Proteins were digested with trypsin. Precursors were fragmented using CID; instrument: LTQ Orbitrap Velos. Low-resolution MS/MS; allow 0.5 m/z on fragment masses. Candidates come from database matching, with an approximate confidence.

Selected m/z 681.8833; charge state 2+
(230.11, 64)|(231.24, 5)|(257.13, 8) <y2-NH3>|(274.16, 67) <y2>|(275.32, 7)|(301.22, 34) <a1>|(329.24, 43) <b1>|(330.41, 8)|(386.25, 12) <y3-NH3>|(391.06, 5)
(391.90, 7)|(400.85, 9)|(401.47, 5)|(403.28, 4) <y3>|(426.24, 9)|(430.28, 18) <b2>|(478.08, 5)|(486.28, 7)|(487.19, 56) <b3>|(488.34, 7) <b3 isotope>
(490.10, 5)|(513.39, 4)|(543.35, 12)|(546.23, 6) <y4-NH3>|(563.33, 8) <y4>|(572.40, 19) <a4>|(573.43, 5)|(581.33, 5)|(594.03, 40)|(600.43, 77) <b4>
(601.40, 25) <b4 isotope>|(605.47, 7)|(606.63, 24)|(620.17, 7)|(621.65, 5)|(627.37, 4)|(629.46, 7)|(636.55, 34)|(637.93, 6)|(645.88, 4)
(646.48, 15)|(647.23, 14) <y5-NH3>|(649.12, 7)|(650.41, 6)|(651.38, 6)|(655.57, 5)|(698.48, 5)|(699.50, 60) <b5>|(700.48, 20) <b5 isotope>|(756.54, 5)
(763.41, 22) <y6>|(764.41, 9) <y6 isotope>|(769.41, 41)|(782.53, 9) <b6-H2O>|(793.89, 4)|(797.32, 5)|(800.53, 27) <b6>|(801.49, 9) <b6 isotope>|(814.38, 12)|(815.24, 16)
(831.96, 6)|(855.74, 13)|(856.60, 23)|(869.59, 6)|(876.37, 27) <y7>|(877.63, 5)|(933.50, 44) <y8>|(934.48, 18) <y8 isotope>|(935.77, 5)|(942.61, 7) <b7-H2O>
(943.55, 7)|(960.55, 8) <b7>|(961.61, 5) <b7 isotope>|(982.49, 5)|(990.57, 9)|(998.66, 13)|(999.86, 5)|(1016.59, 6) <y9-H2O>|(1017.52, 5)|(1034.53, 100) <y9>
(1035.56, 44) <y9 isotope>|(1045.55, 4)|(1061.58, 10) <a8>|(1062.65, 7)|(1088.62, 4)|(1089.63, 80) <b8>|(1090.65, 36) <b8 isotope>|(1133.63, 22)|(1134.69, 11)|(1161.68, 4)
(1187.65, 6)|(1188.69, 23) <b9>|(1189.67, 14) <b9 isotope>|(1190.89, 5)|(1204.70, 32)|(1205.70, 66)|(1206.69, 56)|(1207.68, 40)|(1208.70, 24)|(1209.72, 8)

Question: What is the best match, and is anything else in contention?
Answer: [+229.1629]-VTGLVTC[+57.0215]EVR
Posterior probability: 99%
Next best: none found

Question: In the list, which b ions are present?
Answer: b1, b2, b3, b4, b5, b6, b7, b8 and b9.

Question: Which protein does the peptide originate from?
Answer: LNR domain-containing protein (PECAL_5P07830, A0A8J2SX39), residues 366 to 375 (shared; other genes: 1).

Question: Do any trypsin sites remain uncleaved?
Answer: Missed cleavages: none.